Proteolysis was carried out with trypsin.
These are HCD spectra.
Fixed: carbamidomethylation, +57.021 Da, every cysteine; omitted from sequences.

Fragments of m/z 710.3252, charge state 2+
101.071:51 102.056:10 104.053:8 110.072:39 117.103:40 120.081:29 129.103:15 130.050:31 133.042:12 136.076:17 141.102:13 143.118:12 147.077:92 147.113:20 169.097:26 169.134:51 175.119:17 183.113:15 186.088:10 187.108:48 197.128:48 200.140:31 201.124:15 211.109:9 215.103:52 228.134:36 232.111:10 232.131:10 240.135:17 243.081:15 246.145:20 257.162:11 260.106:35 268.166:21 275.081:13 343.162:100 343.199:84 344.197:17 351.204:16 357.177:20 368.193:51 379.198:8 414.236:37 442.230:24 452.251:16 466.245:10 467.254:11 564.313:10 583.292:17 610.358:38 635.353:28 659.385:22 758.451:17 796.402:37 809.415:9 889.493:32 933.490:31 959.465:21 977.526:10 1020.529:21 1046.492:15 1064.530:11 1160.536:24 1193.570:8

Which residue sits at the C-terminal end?
K (lysine).

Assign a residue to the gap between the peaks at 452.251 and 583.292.
Measured gap 131.041 versus residue mass 131.040: a match to methionine (M).

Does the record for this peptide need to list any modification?
No, none to report.

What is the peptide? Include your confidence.
VCNSYGGVMTGFK
Est. probability: 0.99
Next best: none found

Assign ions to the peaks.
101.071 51 n/a
102.056 10 n/a
104.053 8 immonium M
110.072 39 n/a
117.103 40 n/a
120.081 29 immonium F
129.103 15 y1-H2O
130.050 31 n/a
133.042 12 immonium C(cam)
136.076 17 immonium Y
141.102 13 n/a
143.118 12 n/a
147.077 92 n/a
147.113 20 y1
169.097 26 n/a
169.134 51 n/a
175.119 17 n/a
183.113 15 n/a
186.088 10 n/a
187.108 48 n/a
197.128 48 n/a
200.140 31 n/a
201.124 15 n/a
211.109 9 n/a
215.103 52 n/a
228.134 36 n/a
232.111 10 a2
232.131 10 n/a
240.135 17 n/a
243.081 15 n/a
246.145 20 n/a
257.162 11 n/a
260.106 35 b2
268.166 21 n/a
275.081 13 n/a
343.162 100 n/a
343.199 84 n/a
344.197 17 n/a
351.204 16 y3
357.177 20 n/a
368.193 51 n/a
379.198 8 n/a
414.236 37 n/a
442.230 24 n/a
452.251 16 y4
466.245 10 n/a
467.254 11 n/a
564.313 10 n/a
583.292 17 y5
610.358 38 n/a
635.353 28 n/a
659.385 22 n/a
758.451 17 n/a
796.402 37 y8
809.415 9 n/a
889.493 32 n/a
933.490 31 n/a
959.465 21 y9
977.526 10 n/a
1020.529 21 n/a
1046.492 15 y10
1064.530 11 n/a
1160.536 24 y11
1193.570 8 n/a
Likely interfering peptide: DVQVPAAQPVAPVQ [z=2] - 147.077 -> y1 | 215.103 -> b2 | 246.145 -> y2 | 343.162 -> b3 | 343.199 -> y3 | 414.236 -> y4 | 442.230 -> b4 | 610.358 -> y6 | 809.415 -> b8